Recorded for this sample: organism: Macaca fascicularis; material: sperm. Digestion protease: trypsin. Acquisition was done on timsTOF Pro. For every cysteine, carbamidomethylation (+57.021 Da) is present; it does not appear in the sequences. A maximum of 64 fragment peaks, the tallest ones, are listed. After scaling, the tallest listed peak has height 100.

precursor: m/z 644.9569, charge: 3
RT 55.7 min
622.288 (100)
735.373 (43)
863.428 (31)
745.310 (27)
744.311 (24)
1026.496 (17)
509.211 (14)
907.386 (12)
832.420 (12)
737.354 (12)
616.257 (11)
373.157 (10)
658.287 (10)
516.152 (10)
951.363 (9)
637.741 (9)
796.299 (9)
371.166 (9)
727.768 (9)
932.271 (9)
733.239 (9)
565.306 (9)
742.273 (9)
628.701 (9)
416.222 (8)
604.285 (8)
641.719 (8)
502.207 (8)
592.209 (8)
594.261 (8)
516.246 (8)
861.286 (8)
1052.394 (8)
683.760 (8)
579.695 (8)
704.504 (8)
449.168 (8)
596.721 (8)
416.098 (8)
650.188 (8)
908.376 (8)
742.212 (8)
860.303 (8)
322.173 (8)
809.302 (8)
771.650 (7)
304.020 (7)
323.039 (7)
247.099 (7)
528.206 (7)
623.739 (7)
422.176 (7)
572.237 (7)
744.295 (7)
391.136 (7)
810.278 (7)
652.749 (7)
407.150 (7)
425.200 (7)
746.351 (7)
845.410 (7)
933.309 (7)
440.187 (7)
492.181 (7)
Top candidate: PLCMNQYYQILSSCR
Conf.: very strong, 99%
Modified residues: only the fixed ones
Chemical formula: C82H129N23O25S3
Precursor error: -10.5 ppm
Matched intensity: 41%
Cleavages seen: 10 of 14
Precursor neutral mass: 1931.849 Da
Residues whose order the peaks leave open: P1-C3, S13-R15
Peak annotations:
* 422.18 = y3
* 509.21 = y4
* 622.29 = y5
* 735.37 = y6
* 863.43 = y7
* 1026.50 = y8
* 371.17 = b3
* 502.21 = b4
* 616.26 = b5
* 744.31 = b6
* 907.39 = b7
* 492.18 = y4-NH3
* 604.29 = y5-H2O
* 845.41 = y7-H2O